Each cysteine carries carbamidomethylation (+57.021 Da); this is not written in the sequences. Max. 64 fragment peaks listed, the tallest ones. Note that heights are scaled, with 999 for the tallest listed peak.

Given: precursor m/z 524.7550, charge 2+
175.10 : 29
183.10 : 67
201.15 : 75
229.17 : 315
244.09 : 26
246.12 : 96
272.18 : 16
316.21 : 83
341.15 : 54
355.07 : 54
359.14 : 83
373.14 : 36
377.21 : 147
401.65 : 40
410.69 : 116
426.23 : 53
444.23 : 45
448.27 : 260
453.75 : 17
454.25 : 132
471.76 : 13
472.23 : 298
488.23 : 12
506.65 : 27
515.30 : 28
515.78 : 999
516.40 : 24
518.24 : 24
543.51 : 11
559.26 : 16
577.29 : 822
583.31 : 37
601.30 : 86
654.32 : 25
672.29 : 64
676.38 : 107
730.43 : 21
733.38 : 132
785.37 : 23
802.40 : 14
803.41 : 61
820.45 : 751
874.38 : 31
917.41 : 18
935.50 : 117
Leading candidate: IDSGVEAMAR (0.99)
PTMs: none
Formula: C42H73N13O16S
Calculated monoisotopic mass: 1047.5019 Da
Explained intensity: 91%
Cleavages seen: 9 of 9
Protein match: GS catalytic domain-containing protein (AB1Y20_014018, A0AB34II45)
Organism: Prymnesium parvum
Observed mass: 1047.495 Da
Order not shown by the fragments: none
Annotation:
mz,ion
175.10,y1
201.15,a2
229.17,b2
246.12,y2
316.21,b3
355.07,b4-H2O
359.14,y3-H2O
373.14,b4
377.21,y3
410.69,y8^2+
444.23,a5
448.27,y4
454.25,b5-H2O
472.23,b5
515.78,p-H2O^2+
559.26,y5-H2O
577.29,y5
583.31,b6-H2O
601.30,b6
654.32,b7-H2O
672.29,b7
676.38,y6
733.38,y7
785.37,b8-H2O
802.40,y8-H2O
820.45,y8
874.38,b9
917.41,y9-H2O
935.50,y9

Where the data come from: The specimen is from Prymnesium parvum. Experimental condition: strain: 12B1; material: lyophilized cell pellet; extract: tryptic peptides (urea/SDS lysate). The peptides result from digestion with trypsin. Instrument: Orbitrap Fusion (fragmentation by CID). Fragments were measured at unit resolution, so match them within 0.5 m/z.